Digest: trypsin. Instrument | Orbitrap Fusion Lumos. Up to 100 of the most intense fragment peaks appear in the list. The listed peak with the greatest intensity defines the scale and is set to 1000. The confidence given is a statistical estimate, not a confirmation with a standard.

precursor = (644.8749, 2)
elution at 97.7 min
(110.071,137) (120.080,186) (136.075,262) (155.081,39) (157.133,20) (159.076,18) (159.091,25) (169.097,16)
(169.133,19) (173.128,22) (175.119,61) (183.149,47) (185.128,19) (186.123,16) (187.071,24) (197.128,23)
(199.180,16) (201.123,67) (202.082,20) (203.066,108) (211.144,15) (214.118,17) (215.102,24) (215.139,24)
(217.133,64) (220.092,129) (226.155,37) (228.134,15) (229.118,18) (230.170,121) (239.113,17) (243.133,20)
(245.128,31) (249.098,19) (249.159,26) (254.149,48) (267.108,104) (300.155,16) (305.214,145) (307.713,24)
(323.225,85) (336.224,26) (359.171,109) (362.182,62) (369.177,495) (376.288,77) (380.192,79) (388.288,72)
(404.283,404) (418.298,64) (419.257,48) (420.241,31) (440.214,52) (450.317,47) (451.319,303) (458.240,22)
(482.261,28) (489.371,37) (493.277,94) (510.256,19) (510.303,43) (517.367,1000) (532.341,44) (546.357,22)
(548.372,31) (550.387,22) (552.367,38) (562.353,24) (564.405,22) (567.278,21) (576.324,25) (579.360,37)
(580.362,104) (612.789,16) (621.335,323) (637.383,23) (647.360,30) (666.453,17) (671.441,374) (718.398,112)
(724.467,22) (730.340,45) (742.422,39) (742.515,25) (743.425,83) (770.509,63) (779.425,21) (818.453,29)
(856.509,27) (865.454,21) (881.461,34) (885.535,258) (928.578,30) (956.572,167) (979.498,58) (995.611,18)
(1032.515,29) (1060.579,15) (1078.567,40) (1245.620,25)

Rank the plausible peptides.
(tmtpro)-VLPGVDALSN
Probability correct: 0.99

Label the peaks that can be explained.
202.082 (y2-H2O) | 203.066 (y2-NH3) | 220.092 (y2) | 254.149 (int PGV) | 300.155 (int DAL) | 305.214 (intact tag) | 369.177 (int PGVD) | 376.288 (a1) | 404.283 (b1) | 440.214 (int PGVDA) | 489.371 (a2) | 517.367 (b2) | 671.441 (b4) | 742.515 (a5) | 770.509 (b5) | 885.535 (b6) | 928.578 (a7) | 956.572 (b7)

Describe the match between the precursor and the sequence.
Compared with the calculated m/z (644.8752), the error amounts to -0.5 ppm.